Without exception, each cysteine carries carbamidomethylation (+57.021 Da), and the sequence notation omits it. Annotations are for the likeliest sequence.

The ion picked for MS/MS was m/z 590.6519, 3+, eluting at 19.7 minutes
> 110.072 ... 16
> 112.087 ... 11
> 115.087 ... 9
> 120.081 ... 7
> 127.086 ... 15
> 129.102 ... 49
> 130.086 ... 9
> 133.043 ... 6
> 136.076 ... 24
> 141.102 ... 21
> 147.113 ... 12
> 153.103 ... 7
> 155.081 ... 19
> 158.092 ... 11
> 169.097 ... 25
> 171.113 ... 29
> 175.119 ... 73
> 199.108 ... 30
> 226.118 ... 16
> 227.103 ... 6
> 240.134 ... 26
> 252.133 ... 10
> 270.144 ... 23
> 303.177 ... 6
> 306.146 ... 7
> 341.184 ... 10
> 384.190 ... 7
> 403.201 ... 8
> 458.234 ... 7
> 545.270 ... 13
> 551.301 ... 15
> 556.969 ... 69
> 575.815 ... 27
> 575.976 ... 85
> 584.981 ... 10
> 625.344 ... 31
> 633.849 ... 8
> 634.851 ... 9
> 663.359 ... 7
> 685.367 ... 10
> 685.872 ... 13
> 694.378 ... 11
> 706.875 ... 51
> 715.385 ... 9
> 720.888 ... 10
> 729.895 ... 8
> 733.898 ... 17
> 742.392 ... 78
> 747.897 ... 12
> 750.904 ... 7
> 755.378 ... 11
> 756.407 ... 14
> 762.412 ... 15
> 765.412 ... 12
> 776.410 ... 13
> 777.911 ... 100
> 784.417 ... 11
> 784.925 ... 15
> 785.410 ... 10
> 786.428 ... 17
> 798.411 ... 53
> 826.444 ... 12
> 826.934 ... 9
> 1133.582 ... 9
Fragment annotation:
ion	m/z
y15-NH3^2	777.91
y14-NH3^2	742.39
y1	175.12
y16^3	556.97
y8	798.41
y13-NH3^2	706.88
y12-NH3^2	625.34
b2	199.11
a2	171.11
y11-NH3^2	575.82
PAA internal	240.13
PA internal	169.10
Imm-Y	136.08
b3	270.14
PA-CO internal	141.10
PG internal	155.08
y15^2	786.43
b15^2	733.90
PG-CO internal	127.09
b14^2 M+1	685.87
y5	545.27
y16-NH3^2	826.44
Imm-R-NH3	112.09
y1-NH3	158.09
b3-H2O	252.13
b14^2	685.37
b4	341.18
p-NH3^3	584.98
y13^2	715.39
PAAY internal	403.20
y12^2	633.85
AAY internal	306.15
y3-NH3	384.19
y14^2	750.90
y4	458.23
PE internal	227.10
Suggested sequence: TPAAYVGRRPGVSGPER (0.99)
Modified residues: none
Theoretical neutral mass: 1768.9333 Da
Bonds covered: 11 of 16
Observed mass: 1768.934 Da

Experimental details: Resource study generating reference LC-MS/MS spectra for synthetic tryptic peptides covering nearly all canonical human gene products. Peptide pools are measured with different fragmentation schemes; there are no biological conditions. Recorded for this sample: run type: standard. The spectra were recorded with HCD fragmentation. Material: synthetic peptides.